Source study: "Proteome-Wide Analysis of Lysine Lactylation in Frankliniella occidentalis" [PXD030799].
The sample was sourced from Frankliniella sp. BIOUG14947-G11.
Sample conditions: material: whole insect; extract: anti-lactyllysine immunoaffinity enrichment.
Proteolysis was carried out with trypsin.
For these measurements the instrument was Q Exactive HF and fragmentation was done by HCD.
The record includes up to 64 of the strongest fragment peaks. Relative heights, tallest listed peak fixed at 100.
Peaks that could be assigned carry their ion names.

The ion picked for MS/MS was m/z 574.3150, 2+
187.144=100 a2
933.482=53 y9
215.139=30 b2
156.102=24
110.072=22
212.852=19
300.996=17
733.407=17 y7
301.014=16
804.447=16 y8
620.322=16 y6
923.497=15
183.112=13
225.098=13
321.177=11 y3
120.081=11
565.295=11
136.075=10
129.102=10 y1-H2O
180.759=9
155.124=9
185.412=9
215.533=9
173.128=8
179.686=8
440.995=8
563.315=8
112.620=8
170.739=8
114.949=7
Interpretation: TIEALAEVSSK
Confidence in the match: secure
Modified residues: none
Matched intensity: 49%
Bond coverage: 5 of 10
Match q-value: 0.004
Precursor neutral mass: 1146.615 Da
Residues whose order the peaks leave open: T1-I2, A6-V8, S9-K11